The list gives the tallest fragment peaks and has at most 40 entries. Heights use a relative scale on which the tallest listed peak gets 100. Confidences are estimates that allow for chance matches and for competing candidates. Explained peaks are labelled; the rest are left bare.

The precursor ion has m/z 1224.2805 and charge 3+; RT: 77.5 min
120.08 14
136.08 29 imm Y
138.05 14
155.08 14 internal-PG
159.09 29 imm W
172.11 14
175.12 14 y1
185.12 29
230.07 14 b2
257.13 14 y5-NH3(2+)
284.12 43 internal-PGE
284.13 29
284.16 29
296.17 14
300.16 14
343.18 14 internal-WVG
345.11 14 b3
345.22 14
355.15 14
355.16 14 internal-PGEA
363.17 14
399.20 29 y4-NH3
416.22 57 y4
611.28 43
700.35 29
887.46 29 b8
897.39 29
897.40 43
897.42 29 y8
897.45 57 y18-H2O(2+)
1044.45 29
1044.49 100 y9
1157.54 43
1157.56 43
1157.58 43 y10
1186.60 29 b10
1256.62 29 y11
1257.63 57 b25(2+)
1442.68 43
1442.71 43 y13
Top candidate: NDDKITSILWVGYPGEAGGAAIADVIFGFYNPSGR, probability 90%
PTMs: none; Formula: C168H248N42O51; Precursor error: +2.5 ppm; Cleavages seen: 11 of 34; Observed mass: 3669.820 Da; Order not fixed by the main ion series: N1-D2, K4-I8, L9-W10, V11-I22, A23-D24, G28-N31, P32-G34

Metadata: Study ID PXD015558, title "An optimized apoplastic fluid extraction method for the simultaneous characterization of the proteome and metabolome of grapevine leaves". The sample comes from Vitis vinifera. The sample: material: leaf apoplastic fluid; extract: apoplastic proteins, methanol/ammonium acetate precipitated, in-gel trypsin digest. Proteins were cut into peptides with trypsin. MS used: TripleTOF 6600.